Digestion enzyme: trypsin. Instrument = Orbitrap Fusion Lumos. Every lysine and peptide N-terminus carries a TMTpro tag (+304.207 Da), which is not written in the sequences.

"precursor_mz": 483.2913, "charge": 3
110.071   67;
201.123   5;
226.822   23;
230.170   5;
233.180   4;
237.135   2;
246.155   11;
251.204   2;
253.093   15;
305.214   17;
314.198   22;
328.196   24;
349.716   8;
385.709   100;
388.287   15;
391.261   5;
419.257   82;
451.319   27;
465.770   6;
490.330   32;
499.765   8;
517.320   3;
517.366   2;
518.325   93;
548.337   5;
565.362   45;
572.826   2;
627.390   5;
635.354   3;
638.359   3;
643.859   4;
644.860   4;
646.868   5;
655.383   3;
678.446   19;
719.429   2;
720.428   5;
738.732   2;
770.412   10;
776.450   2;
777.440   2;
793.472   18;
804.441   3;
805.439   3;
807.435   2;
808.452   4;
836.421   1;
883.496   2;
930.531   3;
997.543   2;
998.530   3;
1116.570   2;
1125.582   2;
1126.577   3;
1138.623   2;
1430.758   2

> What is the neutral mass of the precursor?
1446.852 Da. Working: subtract the proton mass 1.00728 from the m/z, then multiply by 3.

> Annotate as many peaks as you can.
  451.32 y1 +K
  565.36 y2 +N
  678.45 y3 +L
  793.47 y4 +D
  930.53 y5 +H
  465.77 y5^2
  419.26 b1 +N
  518.33 b2 +V
  655.38 b3 +H
  328.20 b3^2
  770.41 b4 +D
  385.71 b4^2
  883.50 b5 +L
  997.54 b6 +N
  548.34 y2-NH3
  776.45 y4-NH3
  638.36 b3-NH3
  391.26 a1
  490.33 a2
  627.39 a3
  237.14 internal VH
  253.09 internal HD
  110.07 immonium H
  305.21 intact tag

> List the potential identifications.
NVHDLNK
P(correct): 90%
Other candidates: nothing close